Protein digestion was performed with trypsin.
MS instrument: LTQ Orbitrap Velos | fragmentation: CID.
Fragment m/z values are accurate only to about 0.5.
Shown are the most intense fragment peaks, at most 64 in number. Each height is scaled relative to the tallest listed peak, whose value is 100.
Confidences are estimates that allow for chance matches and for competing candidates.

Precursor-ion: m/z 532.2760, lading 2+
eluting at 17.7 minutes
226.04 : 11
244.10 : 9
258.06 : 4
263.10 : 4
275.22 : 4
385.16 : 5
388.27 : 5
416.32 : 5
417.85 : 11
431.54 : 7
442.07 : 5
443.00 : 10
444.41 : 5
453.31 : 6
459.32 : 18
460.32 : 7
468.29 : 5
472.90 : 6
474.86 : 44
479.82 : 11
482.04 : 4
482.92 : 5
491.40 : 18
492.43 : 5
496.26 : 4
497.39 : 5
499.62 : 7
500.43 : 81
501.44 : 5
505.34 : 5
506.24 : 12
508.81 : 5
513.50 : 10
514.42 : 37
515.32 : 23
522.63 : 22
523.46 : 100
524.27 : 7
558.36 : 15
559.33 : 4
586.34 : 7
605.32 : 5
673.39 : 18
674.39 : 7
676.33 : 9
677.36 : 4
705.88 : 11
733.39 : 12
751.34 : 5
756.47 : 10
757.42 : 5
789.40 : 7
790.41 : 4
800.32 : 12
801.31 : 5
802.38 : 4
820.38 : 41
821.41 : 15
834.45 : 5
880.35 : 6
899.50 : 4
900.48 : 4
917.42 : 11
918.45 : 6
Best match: DKM[+15.9949]DVALQK (prob. 0.99)
Formula: C44H78N12O16S | Calculated monoisotopic mass: 1062.5379 Da | Intensity explained: 47% | Backbone bonds with an ion: 8 of 8 | Precursor neutral mass: 1062.537 Da | Order not shown by the fragments: none
Identified fragments: b2-H2O 226.04, b2 244.10, y2 275.22, y3 388.27, y4 459.32, y4 13C 460.32, y8 2+ 474.86, b4 506.24, prec-H2O 2+ 523.46, y5 558.36, y5 13C 559.33, b5 605.32, y6 673.39, y6 13C 674.39, b6 676.33, b6 13C 677.36, b7 789.40, b7 13C 790.41, y7 820.38, y7 13C 821.41, b8-H2O 899.50, b8-NH3 900.48, b8 917.42, b8 13C 918.45